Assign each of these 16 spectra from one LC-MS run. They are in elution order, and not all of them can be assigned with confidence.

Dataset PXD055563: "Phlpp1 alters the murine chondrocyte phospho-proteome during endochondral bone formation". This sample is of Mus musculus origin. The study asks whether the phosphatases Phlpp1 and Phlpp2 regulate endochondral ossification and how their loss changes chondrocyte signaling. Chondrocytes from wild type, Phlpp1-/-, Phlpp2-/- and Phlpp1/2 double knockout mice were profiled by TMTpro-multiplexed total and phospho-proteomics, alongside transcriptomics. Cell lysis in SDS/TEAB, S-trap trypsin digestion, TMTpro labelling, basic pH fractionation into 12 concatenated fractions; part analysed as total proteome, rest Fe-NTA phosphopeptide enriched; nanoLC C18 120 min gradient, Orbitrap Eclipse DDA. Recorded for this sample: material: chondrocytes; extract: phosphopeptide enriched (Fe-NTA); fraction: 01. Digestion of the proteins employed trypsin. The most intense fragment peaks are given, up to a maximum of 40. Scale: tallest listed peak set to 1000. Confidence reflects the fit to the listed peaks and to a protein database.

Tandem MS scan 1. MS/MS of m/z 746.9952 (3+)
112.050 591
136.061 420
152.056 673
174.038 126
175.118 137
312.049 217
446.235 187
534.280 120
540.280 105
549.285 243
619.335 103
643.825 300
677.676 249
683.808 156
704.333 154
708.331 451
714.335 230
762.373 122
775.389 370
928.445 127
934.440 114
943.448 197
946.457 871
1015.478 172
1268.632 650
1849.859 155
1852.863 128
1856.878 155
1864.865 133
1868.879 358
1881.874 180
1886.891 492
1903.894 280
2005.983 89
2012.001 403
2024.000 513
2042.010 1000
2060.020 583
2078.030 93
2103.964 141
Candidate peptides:
1) (+304.21)-AENSS(+79.97)PRS(+79.97)PSSQTPSSR | 0.85
2) something else | 0.15
Chemical formula: C77[13C]7H142N26[15N]2O39P2
Backbone bonds with an ion: 6 of 16
Assignments:
175.118,y1
446.235,y4
619.335,b3
683.808,y12(2+)
714.335,parent-98(3+)
762.373,y7
775.389,b5-98
928.445,y9-18
946.457,y9
1015.478,y10-98
1268.632,y12-98

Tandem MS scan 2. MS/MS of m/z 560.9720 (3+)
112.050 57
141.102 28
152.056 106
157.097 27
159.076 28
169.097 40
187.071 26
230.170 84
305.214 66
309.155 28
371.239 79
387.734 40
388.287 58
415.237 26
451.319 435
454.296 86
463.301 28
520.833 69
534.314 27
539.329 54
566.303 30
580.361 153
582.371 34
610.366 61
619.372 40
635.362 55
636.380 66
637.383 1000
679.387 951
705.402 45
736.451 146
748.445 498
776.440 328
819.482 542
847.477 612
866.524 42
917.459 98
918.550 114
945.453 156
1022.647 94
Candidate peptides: no reliable match

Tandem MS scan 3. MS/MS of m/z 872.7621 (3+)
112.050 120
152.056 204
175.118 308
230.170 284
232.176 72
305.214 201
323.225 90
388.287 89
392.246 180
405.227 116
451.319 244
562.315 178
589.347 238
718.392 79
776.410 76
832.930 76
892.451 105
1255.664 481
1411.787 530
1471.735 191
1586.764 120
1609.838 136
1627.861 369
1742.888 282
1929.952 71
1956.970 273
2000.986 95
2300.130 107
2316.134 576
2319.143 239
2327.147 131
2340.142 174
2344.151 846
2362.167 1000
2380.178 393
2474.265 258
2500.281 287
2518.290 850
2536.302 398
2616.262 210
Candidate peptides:
1) (+304.21)-STS(+79.97)VDDTDK(+304.21)SSSEAIMVR | 0.60
2) (+304.21)-ST(+79.97)SVDDTDK(+304.21)SSSEAIMVR | 0.35
Assignments, taking the likeliest candidate:
175.118,y1
305.214,tag ion
392.246,b1
405.227,y3
562.315,b3-98
589.347,y5
718.392,y6
776.410,b5-98
892.451,y8
1411.787,y10
1609.838,y12-18
1627.861,y12
1742.888,y13
1929.952,b13-98
1956.970,y15
2000.986,b14-98
2616.262,parent

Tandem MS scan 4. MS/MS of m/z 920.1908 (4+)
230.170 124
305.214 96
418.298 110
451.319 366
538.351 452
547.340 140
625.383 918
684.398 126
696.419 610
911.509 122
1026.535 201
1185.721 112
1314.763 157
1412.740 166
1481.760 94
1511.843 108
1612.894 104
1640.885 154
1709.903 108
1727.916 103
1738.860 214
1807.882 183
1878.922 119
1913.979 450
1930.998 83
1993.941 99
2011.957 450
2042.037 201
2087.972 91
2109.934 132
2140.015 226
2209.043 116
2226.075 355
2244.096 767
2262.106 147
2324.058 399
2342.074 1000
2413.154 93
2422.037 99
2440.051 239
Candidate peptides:
1) (+304.21)-LEHS(+79.97)K(+304.21)ES(+79.97)QESADQSDVIDSQASSK(+304.21) | 0.90
2) (+304.21)-LEHS(+79.97)K(+304.21)ESQES(+79.97)ADQSDVIDSQASSK(+304.21) | 0.05
Chemical formula: C128[13C]21H246N34[15N]6O62P2
Backbone bonds with an ion: 12 of 23
Assignments, taking the likeliest candidate:
305.214,tag ion
418.298,b1
451.319,y1
538.351,y2
547.340,b2
625.383,y3
684.398,b3
696.419,y4
911.509,y6
1026.535,y7
1185.721,b5-98
1314.763,b6-98
1412.740,b6
1481.760,b7-98
1738.860,b9-98
2011.957,b12-98
2109.934,b12
2140.015,b13-98
2342.074,b15-98
2422.037,b15-18
2440.051,b15

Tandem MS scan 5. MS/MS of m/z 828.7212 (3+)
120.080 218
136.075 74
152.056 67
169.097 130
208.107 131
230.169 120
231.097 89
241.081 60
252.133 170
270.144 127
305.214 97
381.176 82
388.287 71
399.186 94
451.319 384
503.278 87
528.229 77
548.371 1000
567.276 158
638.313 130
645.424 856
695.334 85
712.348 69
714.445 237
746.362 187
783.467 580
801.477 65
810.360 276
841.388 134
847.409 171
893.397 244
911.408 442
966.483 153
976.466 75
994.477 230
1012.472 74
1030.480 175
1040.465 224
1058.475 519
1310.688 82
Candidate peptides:
1) (+304.21)-M(+15.99)DAGDTFPATEESS(+79.97)PPK(+304.21) | 0.95
Chemical formula: C91[13C]14H165N20[15N]4O40PS
Backbone bonds with an ion: 9 of 16
Assignments:
120.080,immonium F
169.097,internal PA
231.097,internal TE
252.133,internal PAT-18
270.144,internal PAT
305.214,tag ion
399.186,internal PATE
451.319,y1
503.278,b2-64
528.229,internal PATEE
548.371,y2
567.276,b2
638.313,b3
645.424,y3
695.334,b4
714.445,y4-98
746.362,b5-64
801.477,y5-98
810.360,b5
847.409,b6-64
893.397,b6-18
911.408,b6
994.477,b7-64
1030.480,a7
1040.465,b7-18
1058.475,b7

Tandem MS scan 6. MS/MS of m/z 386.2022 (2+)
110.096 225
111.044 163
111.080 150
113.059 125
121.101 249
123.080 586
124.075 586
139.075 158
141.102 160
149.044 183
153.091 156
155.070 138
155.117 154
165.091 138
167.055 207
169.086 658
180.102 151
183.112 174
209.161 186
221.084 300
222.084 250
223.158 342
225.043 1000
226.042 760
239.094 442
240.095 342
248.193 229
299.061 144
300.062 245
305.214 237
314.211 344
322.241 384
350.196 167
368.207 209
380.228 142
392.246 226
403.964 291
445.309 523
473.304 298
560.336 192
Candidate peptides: unassigned

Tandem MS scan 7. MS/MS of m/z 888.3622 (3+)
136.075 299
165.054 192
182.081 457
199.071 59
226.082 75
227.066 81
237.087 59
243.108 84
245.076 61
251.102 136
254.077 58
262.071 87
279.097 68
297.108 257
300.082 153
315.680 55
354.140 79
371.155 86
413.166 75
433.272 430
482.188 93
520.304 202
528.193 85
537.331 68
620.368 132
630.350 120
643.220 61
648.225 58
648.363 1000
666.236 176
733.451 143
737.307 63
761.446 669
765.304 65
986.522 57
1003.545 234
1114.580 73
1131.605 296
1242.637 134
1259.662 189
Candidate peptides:
1) (+304.21)-QSQIQNQQS(+79.97)S(+79.97)DLDSDVEDY | 0.40
2) (+304.21)-QSQIQNQQSS(+79.97)DLDS(+79.97)DVEDY | 0.35
3) (+304.21)-QSQIQNQQS(+79.97)SDLDS(+79.97)DVEDY | 0.25
Assignments, taking the likeliest candidate:
136.075,immonium Y
182.081,y1
227.066,internal ED-18
243.108,internal QN
245.076,internal ED
279.097,y2-18
297.108,y2
433.272,b1
520.304,b2
620.368,a3
630.350,b3-18
648.363,b3
733.451,a4
761.446,b4
986.522,b6-17
1003.545,b6
1114.580,b7-17
1131.605,b7
1242.637,b8-17
1259.662,b8

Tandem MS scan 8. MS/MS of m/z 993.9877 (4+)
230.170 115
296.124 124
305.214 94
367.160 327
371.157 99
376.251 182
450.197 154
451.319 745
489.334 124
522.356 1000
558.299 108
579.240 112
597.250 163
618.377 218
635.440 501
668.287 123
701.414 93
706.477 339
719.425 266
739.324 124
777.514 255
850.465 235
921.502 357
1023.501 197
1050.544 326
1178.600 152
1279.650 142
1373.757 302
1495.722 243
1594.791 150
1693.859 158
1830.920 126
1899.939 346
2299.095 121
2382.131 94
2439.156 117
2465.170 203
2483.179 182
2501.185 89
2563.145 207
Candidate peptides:
1) (+304.21)-ALETMAEQTTDVVHS(+79.97)PSTDTTPGPDTEAALAK(+304.21) | 0.60
2) (+304.21)-ALETMAEQTTDVVHSPSTDTT(+79.97)PGPDTEAALAK(+304.21) | 0.20
3) (+304.21)-ALETMAEQTTDVVHSPS(+79.97)TDTTPGPDTEAALAK(+304.21) | 0.10
4) (+304.21)-ALETMAEQTTDVVHSPST(+79.97)DTTPGPDTEAALAK(+304.21) | 0.05
Assignments, taking the likeliest candidate:
305.214,tag ion
367.160,internal PGPD
371.157,internal GPDT
376.251,b1
451.319,y1
489.334,b2
522.356,y2
597.250,internal PGPDTE
618.377,b3
635.440,y3
701.414,b4-18
706.477,y4
719.425,b4
777.514,y5
850.465,b5
921.502,b6
1050.544,b7
1178.600,b8
1279.650,b9
1373.757,y11
1495.722,b11
1594.791,b12
1693.859,b13
1830.920,b14
1899.939,b15-98

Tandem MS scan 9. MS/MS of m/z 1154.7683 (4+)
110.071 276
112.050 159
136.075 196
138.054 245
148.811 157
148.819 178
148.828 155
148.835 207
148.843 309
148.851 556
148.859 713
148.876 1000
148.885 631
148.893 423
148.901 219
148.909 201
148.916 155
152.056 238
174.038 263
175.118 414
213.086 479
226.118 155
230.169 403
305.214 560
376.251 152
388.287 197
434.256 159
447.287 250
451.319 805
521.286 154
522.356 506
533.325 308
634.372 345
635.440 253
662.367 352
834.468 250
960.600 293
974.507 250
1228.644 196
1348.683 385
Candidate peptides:
1) (+304.21)-IDEPNTPY(+79.97)HNM(+15.99)IGDDEDAYSDSEGNEVM(+15.99)TPDILAK(+304.21) | 0.20
2) (+304.21)-IDEPNTPYHNM(+15.99)IGDDEDAYSDSEGNEVM(+15.99)T(+79.97)PDILAK(+304.21) | 0.15
3) (+304.21)-IDEPNTPYHNM(+15.99)IGDDEDAY(+79.97)SDSEGNEVM(+15.99)TPDILAK(+304.21) | 0.10
4) something else | 0.55
Assignments, taking the likeliest candidate:
110.071,immonium H
136.075,immonium Y
305.214,tag ion
451.319,y1
522.356,y2
533.325,b2
634.372,a3
635.440,y3
662.367,b3
960.600,y6
974.507,b6

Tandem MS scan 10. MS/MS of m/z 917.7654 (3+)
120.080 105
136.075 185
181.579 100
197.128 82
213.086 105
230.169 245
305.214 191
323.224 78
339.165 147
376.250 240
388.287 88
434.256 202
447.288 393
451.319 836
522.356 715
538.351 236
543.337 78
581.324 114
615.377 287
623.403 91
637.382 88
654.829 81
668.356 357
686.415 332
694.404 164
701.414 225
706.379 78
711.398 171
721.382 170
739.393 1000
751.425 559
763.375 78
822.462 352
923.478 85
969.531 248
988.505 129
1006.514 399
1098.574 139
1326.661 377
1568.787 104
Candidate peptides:
1) (+304.21)-EFSAPST(+79.97)PT(+79.97)GTLEFAGGDAK(+304.21) | 0.45
2) (+304.21)-EFSAPST(+79.97)PTGT(+79.97)LEFAGGDAK(+304.21) | 0.45
Assignments, taking the likeliest candidate:
120.080,immonium F
305.214,tag ion
434.256,b1
451.319,y1
522.356,y2
581.324,b2
637.382,y3
668.356,b3
694.404,y4
711.398,a4
721.382,b4-18
739.393,b4
751.425,y5
822.462,y6
923.478,b6
969.531,y7
1006.514,b7-98
1098.574,y8

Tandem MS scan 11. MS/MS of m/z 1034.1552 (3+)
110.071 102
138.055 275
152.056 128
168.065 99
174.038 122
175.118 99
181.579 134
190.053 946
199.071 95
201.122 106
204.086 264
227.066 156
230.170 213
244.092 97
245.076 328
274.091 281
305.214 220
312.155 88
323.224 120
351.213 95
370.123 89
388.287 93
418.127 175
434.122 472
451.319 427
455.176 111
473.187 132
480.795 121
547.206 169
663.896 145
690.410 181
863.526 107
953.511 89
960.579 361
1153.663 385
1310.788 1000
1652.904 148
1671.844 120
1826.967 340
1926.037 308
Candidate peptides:
1) (+42.01)-M(+15.99)EDIDQSSLVSSSADS(+79.97)PPRPPPAFK(+304.21) | 0.90
Chemical formula: C124[13C]7H208N31[15N]2O49PS
Backbone bonds with an ion: 7 of 24
Assignments:
190.053,b1
201.122,internal SL
227.066,internal ED-18
244.092,internal DQ
245.076,internal ED
305.214,tag ion
351.213,internal PPR
370.123,b3-64
434.122,b3
451.319,y1
473.187,internal EDID
480.795,y6(2+)
547.206,b4
690.410,y10-98(2+)
863.526,y5
960.579,y6
1310.788,y9
1652.904,y13-98
1826.967,y15-98
1926.037,y16-98

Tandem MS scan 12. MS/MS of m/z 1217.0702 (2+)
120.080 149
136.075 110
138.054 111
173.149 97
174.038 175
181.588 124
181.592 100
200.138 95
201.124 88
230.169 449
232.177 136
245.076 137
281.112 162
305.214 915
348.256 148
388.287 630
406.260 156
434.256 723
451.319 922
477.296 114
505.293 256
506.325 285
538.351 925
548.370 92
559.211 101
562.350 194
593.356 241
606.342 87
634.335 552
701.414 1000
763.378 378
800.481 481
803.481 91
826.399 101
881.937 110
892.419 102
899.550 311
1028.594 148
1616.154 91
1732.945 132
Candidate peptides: none found

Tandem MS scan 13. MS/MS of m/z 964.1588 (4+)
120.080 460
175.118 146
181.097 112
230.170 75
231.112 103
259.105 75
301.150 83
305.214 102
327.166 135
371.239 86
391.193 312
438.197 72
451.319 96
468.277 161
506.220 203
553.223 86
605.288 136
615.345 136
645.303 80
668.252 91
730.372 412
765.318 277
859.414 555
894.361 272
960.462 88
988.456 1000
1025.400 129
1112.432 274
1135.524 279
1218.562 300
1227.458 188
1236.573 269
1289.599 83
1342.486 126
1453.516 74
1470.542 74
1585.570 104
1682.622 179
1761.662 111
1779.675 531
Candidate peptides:
1) (+304.21)-YFDEEFTAQMITIT(+79.97)PPDQDDSMEC(+57.02)VDSER | 0.50
2) (+304.21)-YFDEEFTAQMIT(+79.97)ITPPDQDDSMEC(+57.02)VDSER | 0.30
3) (+304.21)-YFDEEFT(+79.97)AQMITITPPDQDDSMEC(+57.02)VDSER | 0.20
Assignments, taking the likeliest candidate:
120.080,immonium F
175.118,y1
301.150,internal TAQ
305.214,tag ion
391.193,y3
438.197,internal PPDQ
468.277,b1
506.220,y4
553.223,internal PPDQD
605.288,y5
615.345,b2
668.252,internal PPDQDD
730.372,b3
765.318,y6
859.414,b4
894.361,y7
960.462,a5
988.456,b5
1025.400,y8
1112.432,y9
1135.524,b6
1218.562,b7-18
1227.458,y10
1236.573,b7
1289.599,b8-18
1342.486,y11
1453.516,y12-17
1470.542,y12
1585.570,y13
1682.622,y14
1761.662,y15-18
1779.675,y15

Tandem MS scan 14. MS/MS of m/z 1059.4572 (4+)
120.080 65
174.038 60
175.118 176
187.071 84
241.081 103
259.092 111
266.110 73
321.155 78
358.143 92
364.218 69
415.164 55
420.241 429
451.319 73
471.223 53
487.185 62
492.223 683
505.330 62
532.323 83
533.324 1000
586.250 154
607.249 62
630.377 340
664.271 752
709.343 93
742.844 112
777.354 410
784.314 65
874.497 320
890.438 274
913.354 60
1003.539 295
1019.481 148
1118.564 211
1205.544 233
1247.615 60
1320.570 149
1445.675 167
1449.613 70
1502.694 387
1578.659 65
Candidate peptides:
1) (+304.21)-DLPPFEDES(+79.97)EGLLGTEGPMEEEEDGEELIGDGMER | 0.95
Chemical formula: C168[13C]7H270N39[15N]2O74PS2
Backbone bonds with an ion: 18 of 34
Assignments:
120.080,immonium F
175.118,y1
187.071,internal EG
241.081,internal EE-18
259.092,internal EE
358.143,internal PME
415.164,internal EGPM
420.241,b1
471.223,internal PPFE
487.185,internal PMEE
492.223,y4
505.330,a2
533.324,b2
586.250,internal PPFED
607.249,y5
630.377,b3
664.271,y6
777.354,y7
874.497,b5
890.438,y8
1003.539,b6
1019.481,y9
1118.564,b7
1205.544,y11
1247.615,b8
1320.570,y12
1445.675,b10-98
1449.613,y13
1502.694,b11-98
1578.659,y14

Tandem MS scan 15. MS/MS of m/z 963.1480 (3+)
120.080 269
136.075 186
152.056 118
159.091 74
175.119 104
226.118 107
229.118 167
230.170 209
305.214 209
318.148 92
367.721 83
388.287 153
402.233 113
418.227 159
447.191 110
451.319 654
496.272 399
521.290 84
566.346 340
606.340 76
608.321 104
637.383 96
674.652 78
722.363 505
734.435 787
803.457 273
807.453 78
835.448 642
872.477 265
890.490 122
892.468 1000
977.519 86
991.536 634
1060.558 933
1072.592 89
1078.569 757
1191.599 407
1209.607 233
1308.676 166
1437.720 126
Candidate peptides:
1) (+304.21)-SESGGLGVSMVEYVLSSS(+79.97)PADK(+304.21) | 0.98
Chemical formula: C109[13C]14H202N25[15N]4O45PS
Backbone bonds with an ion: 14 of 21
Assignments:
136.075,immonium Y
229.118,internal VE
305.214,tag ion
318.148,internal VSM
367.721,y4(2+)
402.233,y5-98(2+)
447.191,internal SMVE
451.319,y1
521.290,b2
566.346,y2
608.321,b3
637.383,y3
722.363,b5
734.435,y4
803.457,y5-98
807.453,a6
835.448,b6
890.490,y6-98
892.468,b7
977.519,y7-98
991.536,b8
1060.558,b9-18
1078.569,b9
1191.599,b10-18
1209.607,b10
1308.676,b11
1437.720,b12

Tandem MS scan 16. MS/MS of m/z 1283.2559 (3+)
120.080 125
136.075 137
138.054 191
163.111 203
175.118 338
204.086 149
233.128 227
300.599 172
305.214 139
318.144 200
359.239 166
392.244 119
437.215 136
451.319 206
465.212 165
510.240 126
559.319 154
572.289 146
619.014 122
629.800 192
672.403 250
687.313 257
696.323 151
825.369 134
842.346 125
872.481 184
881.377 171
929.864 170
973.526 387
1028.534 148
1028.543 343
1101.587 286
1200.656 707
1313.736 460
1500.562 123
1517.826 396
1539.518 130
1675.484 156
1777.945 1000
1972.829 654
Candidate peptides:
1) (+304.21)-SQGPRDT(+79.97)DDDEEEPDPYGFIVQTAEIAEIAR | 0.95
Chemical formula: C155[13C]7H249N40[15N]2O64P
Backbone bonds with an ion: 13 of 30
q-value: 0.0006
Assignments:
120.080,immonium F
136.075,immonium Y
175.118,y1
305.214,tag ion
318.144,internal PYG
359.239,y3
392.244,b1
465.212,internal PYGF
559.319,y5
572.289,b8-98(2+)
629.800,b9-98(2+)
672.403,y6
687.313,b10-98(2+)
872.481,y8
929.864,b13(2+)
973.526,y9
1028.543,b7-98
1101.587,y10
1200.656,y11
1313.736,y12
1517.826,y14
1777.945,y16
1972.829,b15-98